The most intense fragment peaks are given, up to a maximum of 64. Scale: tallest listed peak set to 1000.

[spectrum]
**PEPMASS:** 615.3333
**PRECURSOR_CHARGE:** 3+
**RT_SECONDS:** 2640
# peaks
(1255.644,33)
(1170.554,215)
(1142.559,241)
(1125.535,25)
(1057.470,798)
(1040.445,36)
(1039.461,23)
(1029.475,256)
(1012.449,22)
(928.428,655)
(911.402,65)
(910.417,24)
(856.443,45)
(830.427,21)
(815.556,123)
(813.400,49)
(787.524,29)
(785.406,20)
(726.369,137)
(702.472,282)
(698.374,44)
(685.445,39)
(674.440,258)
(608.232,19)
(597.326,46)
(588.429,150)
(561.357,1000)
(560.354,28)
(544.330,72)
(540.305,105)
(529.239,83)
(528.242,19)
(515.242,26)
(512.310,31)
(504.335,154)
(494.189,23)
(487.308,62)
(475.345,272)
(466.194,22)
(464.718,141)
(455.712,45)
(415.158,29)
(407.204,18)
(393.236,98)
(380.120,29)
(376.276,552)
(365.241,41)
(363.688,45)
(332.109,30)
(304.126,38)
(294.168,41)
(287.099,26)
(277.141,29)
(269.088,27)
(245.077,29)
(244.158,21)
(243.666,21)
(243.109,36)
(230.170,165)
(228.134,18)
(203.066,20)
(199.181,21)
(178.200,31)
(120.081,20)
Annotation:
y1+: 376.28
y2+: 504.34
y3+: 561.36
y4+: 674.44
y5+: 787.52
b2+: 294.17
b3+: 393.24
b4+: 540.31
b5+: 597.33
b6+: 726.37
b6++: 363.69
b7+: 813.40
b7++: 407.20
b8+: 928.43
b8++: 464.72
b9+: 1057.47
b9++: 529.24
b10+: 1170.55
y2-NH3+: 487.31
y2-NH3++: 244.16
y3-NH3+: 544.33
b2-NH3+: 277.14
b8-H2O+: 910.42
b8-NH3+: 911.40
b8-H2O++: 455.71
b9-H2O+: 1039.46
b9-NH3+: 1040.45
a3+: 365.24
a4+: 512.31
a6+: 698.37
a7+: 785.41
a9+: 1029.48
a10+: 1142.56
int(SD): 203.07
int(DE): 245.08
int(ESD): 332.11
imm(F): 120.08
tag ion: 230.17
Leading candidate: RHVFGESDELIGQK(tmt)
Estimated confidence: 0.99
Calculated monoisotopic mass: 1842.9791 Da; Precursor error: -0.6 ppm; Explained intensity: 80%; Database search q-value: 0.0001; Source protein: Triosephosphate isomerase (Tpi1, P17751); Position in protein: 100-113; Observed mass: 1842.978 Da

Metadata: Sample source (organism): Mus musculus. Digestion protease: trypsin. The fragmentation method was HCD, and the measurements were made on Orbitrap Fusion Lumos.